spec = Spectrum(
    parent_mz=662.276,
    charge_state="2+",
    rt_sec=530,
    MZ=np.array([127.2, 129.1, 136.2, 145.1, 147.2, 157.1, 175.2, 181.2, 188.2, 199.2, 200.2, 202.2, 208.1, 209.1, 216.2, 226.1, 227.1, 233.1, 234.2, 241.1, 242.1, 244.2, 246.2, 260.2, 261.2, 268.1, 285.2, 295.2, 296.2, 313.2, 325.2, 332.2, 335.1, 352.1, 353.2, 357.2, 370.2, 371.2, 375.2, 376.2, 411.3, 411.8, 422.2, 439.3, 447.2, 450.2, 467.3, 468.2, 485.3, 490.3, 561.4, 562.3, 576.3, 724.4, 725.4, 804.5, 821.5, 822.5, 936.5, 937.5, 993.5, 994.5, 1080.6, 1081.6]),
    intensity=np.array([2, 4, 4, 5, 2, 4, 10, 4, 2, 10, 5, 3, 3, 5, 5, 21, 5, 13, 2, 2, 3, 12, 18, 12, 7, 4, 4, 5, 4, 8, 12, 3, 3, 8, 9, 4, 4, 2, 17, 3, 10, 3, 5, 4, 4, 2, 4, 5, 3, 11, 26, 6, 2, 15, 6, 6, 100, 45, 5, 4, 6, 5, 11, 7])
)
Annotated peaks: y1 +R at 175.2; y2 +A at 246.2; y3 +E at 375.2; y4 +D at 490.3; y5 +A at 561.4; y6 +Y at 724.4; y7 +P at 821.5; y7(2+) at 411.3; y8 +D at 936.5; y9 +G at 993.5; y10 +S at 1080.6; b2 +EN at 244.2; y1-H2O at 157.1; y7-NH3 at 804.5; b2-H2O at 226.1; b3-H2O at 313.2; b4-H2O at 370.2; b5-H2O at 485.3; a2 at 216.2; Imm-Y at 136.2; y3 M+1 at 376.2; y5 M+1 at 562.3; y6 M+1 at 725.4; y7 M+1 at 822.5; y8 M+1 at 937.5; y9 M+1 at 994.5; y10 M+1 at 1081.6
Proposed sequence: ENSGDPYADEAR [0.99]
Modifications: none | Formula: C53H78N16O24 | Matched intensity: 68% | Backbone bonds with an ion: 10 of 11 | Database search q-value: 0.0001 | Species: Apis mellifera | Measured neutral mass: 1322.537 Da

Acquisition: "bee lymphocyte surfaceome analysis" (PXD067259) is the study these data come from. Sample: Apis mellifera. Hemolymph hemocytes pelleted, washed with EDTA-DPBS or EDTA-ABC, cell-surface shaving with trypsin 1 h at 37°C, supernatant further digested 16 h, Omix tip cleanup; nano LC (uPAC column) on Orbitrap Exploris 240, 60 min DDA shotgun. Conditions of this sample: material: hemocytes; extract: cell-surface tryptic shaving peptides. Proteolysis was carried out with trypsin. Instrument: Orbitrap Exploris 240, HCD. Fragments were measured at unit resolution, so match them within 0.5 m/z.